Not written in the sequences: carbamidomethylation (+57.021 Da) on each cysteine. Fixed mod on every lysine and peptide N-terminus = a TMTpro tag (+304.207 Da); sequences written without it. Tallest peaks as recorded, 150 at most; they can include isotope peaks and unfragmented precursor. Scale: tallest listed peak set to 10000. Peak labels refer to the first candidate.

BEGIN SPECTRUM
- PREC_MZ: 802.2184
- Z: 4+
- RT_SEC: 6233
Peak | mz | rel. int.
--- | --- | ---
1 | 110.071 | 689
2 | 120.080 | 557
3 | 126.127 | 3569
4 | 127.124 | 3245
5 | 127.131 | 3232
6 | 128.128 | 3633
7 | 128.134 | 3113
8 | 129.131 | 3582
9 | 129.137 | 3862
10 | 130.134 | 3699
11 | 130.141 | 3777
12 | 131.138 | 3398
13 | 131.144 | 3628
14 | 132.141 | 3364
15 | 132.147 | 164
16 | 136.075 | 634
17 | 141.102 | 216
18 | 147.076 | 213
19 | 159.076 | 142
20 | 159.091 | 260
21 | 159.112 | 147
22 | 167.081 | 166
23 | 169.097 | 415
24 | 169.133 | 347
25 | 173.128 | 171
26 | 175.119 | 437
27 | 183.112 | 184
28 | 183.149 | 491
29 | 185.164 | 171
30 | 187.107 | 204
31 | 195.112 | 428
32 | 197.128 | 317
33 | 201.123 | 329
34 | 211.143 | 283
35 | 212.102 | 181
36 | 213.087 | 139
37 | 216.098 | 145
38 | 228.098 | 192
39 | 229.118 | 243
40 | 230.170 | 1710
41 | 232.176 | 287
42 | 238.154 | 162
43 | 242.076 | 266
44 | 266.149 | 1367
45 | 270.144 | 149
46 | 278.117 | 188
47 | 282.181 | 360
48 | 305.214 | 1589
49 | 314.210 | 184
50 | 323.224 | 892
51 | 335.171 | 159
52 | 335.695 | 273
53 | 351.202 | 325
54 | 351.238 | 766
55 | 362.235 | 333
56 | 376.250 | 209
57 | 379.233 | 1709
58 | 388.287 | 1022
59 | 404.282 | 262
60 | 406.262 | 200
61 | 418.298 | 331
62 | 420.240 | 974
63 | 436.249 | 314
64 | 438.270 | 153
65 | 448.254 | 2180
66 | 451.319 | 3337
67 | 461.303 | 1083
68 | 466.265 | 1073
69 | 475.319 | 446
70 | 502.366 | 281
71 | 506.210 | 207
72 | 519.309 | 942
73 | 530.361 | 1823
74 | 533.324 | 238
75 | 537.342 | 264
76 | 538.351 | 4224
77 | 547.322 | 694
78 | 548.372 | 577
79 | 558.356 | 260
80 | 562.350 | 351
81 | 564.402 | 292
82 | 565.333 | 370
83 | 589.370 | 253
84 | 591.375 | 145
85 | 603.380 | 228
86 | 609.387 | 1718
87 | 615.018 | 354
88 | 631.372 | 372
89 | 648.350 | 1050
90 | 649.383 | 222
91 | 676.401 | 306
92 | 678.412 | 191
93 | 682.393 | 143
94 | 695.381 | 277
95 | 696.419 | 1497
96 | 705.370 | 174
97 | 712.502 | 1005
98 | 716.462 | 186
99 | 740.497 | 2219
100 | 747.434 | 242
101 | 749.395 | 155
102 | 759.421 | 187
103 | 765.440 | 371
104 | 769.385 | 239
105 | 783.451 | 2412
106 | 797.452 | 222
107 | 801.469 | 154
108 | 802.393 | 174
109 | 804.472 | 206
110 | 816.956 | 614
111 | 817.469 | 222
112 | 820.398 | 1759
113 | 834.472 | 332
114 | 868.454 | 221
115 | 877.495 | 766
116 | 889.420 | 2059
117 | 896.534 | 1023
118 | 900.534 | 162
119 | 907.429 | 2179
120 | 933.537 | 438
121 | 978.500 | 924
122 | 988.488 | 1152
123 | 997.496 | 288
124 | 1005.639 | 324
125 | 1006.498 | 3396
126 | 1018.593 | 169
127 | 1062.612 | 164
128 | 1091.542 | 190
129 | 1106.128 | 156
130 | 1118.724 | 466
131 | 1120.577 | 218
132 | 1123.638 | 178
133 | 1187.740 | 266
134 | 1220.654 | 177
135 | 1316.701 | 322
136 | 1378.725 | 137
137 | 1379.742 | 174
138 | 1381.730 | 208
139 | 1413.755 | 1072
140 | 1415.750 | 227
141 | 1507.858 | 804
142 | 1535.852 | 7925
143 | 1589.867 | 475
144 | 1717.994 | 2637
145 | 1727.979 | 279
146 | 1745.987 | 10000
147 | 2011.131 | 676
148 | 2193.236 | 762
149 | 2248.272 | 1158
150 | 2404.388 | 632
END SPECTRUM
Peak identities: 126.127 -> reporter ion; 127.124 -> reporter ion; 127.131 -> reporter ion; 128.128 -> reporter ion; 128.134 -> reporter ion; 129.131 -> reporter ion; 129.137 -> reporter ion; 130.134 -> reporter ion; 130.141 -> reporter ion; 131.138 -> reporter ion; 131.144 -> reporter ion; 132.141 -> reporter ion; 132.147 -> reporter ion; 141.102 -> PA-CO internal; 159.076 -> SA internal; 159.112 -> SV-CO internal; 169.097 -> PA internal; 169.133 -> VP-CO internal; 173.128 -> LS-CO internal; 183.112 -> LS-H2O internal; 183.149 -> PL-CO internal; 187.107 -> SV internal; 195.112 -> PP internal; 197.128 -> VP internal; 201.123 -> LS internal; 211.143 -> PL internal; 229.118 -> VE internal; 266.149 -> PPA internal; 282.181 -> PAL internal; 305.214 -> intact tag; 379.233 -> LPPA internal; 420.240 -> b1; 451.319 -> y1; 466.265 -> PPALS internal; 502.366 -> PK-CO internal; 519.309 -> b2; 530.361 -> PK internal; 538.351 -> y2; 565.333 -> PPALSV internal; 589.370 -> PLPPAL internal; 591.375 -> y3-H2O; 609.387 -> y3; 648.350 -> b3; 678.412 -> y4-H2O; 696.419 -> y4; 705.370 -> b4; 716.462 -> SVPK internal; 740.497 -> PKPL internal; 759.421 -> b9-H2O^2; 765.440 -> y5-H2O; 783.451 -> y5; 816.956 -> b10^2; 820.398 -> b5; 889.420 -> b6-H2O; 896.534 -> y6; 907.429 -> b6; 978.500 -> a7; 988.488 -> b7-H2O; 1006.498 -> b7; 1062.612 -> b15^2; 1106.128 -> b16^2; 1507.858 -> a9; 1535.852 -> b9; 1717.994 -> a11; 1727.979 -> b11-H2O; 1745.987 -> b11; 2011.131 -> b14; 2193.236 -> b16-H2O
Best match: DVEGDSVPKPLPPALSVISSASK
Estimated confidence: 99%
Error: +0.5 ppm | Share of listed intensity explained: 78% | Bond coverage: 19 of 22 | Order not shown by the fragments: P8-K9, P12-A14

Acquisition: Sample source (organism): Mus musculus. Sample conditions: material: chondrocytes; extract: total protein (unenriched); fraction: 12. Digestion: trypsin. Instrument = Orbitrap Fusion Lumos.